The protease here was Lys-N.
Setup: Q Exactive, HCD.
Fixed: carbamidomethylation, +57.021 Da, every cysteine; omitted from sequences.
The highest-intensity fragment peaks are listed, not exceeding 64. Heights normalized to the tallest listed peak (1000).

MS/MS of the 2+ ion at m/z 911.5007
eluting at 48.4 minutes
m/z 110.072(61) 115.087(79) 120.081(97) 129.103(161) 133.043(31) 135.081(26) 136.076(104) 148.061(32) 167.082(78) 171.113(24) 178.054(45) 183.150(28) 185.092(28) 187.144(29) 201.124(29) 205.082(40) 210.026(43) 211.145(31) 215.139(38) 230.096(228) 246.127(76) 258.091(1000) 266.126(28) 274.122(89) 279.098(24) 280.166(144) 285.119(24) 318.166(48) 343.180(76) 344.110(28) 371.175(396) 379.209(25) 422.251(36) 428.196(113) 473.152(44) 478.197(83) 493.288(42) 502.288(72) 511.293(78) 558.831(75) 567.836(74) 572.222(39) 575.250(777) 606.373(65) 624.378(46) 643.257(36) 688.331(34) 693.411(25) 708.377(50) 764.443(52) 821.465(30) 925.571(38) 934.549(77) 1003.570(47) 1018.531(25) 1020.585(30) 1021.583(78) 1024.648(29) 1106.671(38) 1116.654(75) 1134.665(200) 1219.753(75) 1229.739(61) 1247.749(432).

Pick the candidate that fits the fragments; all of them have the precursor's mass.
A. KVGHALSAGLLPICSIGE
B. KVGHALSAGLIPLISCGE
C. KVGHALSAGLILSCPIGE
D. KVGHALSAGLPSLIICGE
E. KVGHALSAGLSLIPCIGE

KVGHALSAGLSLIPCIGE, choice E. b and y ions with a match: 10 for A, 9 for B, 13 for C, 10 for D and 19 for E.

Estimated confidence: 99%
Peak identities: 110.072 (Imm-H); 133.043 (Imm-C(cam)); 148.061 (y1); 171.113 (int. GL); 201.124 (int. LS); 205.082 (y2); 211.145 (b2-NH3); 230.096 (int. PC-CO); 246.127 (int. CI-CO); 258.091 (int. PC); 266.126 (int. GHA); 274.122 (int. CI); 318.166 (y3); 371.175 (int. IPC); 379.209 (int. GHAL); 422.251 (b4); 428.196 (int. PCIG); 478.197 (y4); 493.288 (b5); 502.288 (b11-H2O++); 511.293 (b11++); 558.831 (b12-H2O++); 567.836 (b12++); 575.250 (y5); 606.373 (b6); 624.378 (b13++); 688.331 (y6); 693.411 (b7); 764.443 (b8); 821.465 (b9); 934.549 (b10); 1003.570 (b11-H2O); 1021.583 (b11); 1106.671 (a12); 1116.654 (b12-H2O); 1134.665 (b12); 1219.753 (a13); 1229.739 (b13-H2O); 1247.749 (b13)